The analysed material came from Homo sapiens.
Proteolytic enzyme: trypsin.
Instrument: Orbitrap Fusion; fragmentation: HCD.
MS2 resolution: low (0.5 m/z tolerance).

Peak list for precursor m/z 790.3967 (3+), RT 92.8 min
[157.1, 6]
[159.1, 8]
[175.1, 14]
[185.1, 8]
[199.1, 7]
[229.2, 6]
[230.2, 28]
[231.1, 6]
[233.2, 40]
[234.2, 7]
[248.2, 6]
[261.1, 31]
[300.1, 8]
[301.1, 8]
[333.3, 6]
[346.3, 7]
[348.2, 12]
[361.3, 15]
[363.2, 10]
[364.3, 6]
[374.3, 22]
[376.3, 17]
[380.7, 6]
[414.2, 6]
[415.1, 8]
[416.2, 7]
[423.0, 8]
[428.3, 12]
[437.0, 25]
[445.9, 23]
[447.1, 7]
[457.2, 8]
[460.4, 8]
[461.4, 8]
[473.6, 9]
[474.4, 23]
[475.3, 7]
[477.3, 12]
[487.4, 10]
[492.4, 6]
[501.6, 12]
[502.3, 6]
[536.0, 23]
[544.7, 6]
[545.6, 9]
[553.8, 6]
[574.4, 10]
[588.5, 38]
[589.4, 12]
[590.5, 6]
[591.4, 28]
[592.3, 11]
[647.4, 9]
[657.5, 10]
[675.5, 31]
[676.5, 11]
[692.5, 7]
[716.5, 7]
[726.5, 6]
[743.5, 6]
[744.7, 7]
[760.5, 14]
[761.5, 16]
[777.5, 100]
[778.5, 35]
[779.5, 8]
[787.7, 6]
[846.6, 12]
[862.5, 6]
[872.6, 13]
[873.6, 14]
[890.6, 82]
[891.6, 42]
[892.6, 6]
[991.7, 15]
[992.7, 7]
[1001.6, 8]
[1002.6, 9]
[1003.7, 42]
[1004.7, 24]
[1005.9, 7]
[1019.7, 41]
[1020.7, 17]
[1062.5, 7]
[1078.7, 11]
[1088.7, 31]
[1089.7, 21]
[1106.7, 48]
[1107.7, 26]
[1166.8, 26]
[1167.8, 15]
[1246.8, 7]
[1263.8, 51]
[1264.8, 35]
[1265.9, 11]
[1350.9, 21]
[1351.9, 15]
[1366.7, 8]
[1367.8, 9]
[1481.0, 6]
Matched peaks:
363.2 → y3
477.3 → y4
591.4 → y5
777.5 → y6
1003.7 → y8
1166.8 → y9
1263.8 → y10
1350.9 → y11
361.3 → b1
474.4 → b2
588.5 → b3
675.5 → b4
1019.7 → b7
1106.7 → b8
1366.7 → b10
346.3 → y3-NH3
460.4 → y4-NH3
574.4 → y5-NH3
760.5 → y6-NH3
657.5 → b4-H2O
1001.6 → b7-H2O
1002.6 → b7-NH3
1088.7 → b8-H2O
333.3 → a1
1078.7 → a8
445.9 → y7++ or b6++
872.6 → b6-H2O or y7-H2O
873.6 → b6-NH3 or y7-NH3
890.6 → y7 or b6
159.1 → imm(W)
475.3 → b2 M+1
589.4 → b3 M+1
592.3 → y5 M+1
676.5 → b4 M+1
778.5 → y6 M+1
1004.7 → y8 M+1
1020.7 → b7 M+1
1107.7 → b8 M+1
1167.8 → y9 M+1
1264.8 → y10 M+1
1351.9 → y11 M+1
Best candidate: (+229.16)-MLNSNTESPYLIWNNSTR - confident
Modifications: a TMT 6/10/11-plex tag on the N-terminus
Error: -0.1 ppm
Explained intensity: 60%
Cleavages seen: 12 of 17
Protein's organism: Homo sapiens